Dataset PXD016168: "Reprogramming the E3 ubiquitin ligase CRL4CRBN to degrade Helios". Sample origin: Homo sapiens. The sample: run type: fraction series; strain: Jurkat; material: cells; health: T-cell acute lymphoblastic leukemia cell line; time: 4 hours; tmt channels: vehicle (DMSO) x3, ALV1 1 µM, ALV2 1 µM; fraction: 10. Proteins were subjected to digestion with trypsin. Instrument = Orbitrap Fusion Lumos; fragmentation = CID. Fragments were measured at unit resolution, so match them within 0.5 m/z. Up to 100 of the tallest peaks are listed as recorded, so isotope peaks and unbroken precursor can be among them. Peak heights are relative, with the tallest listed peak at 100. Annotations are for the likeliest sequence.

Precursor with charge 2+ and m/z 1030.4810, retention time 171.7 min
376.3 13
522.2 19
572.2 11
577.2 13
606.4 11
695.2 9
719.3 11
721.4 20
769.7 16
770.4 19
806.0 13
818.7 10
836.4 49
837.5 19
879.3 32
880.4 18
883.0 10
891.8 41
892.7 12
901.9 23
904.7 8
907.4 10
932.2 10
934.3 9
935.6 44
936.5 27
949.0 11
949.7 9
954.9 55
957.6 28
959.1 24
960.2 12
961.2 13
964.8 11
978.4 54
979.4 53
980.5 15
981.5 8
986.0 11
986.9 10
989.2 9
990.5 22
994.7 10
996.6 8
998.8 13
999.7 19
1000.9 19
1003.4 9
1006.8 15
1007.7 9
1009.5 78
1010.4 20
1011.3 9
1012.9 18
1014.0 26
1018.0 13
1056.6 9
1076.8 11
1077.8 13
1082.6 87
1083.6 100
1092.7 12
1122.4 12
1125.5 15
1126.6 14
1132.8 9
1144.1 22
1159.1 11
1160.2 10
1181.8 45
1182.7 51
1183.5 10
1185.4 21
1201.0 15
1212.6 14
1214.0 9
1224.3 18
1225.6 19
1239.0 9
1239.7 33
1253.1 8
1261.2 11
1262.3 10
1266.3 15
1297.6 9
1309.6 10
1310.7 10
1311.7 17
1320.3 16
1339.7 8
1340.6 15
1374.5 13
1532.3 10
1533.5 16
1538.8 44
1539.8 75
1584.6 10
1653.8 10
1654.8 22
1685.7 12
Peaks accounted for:
- 1082.6: y7
- 978.4: b8
- 836.4: y5
- 1181.8: y8
- 1538.8: y11
- 935.6: y6
- 891.8: y13^2+
- 879.3: b7
- 936.5: y6 iso1
- 721.4: y4
- 837.5: y5 iso1
- 522.2: b4
- 880.4: b7 iso1
- 1125.5: b9
- 376.3: y1
- 606.4: y3
- 1310.7: y9
- 1653.8: y12
- 1339.7: b11
Best match: FMQDPMEVFVDDETK(+229.16)
Confidence: 99%
Could also be: none in contention
Mods: a TMT 6/10/11-plex tag on K15 | Elemental formula: C88[13C]4H139N18[15N]O30S2 | Cleavages seen: 11 of 14 | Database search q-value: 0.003 | Protein match: ATP-dependent RNA helicase DDX39A (DDX39A, O00148) | Protein positions: 241-255 | Species: Homo sapiens | Residues whose order the peaks leave open: F1-M2, P5-M6, E13-T14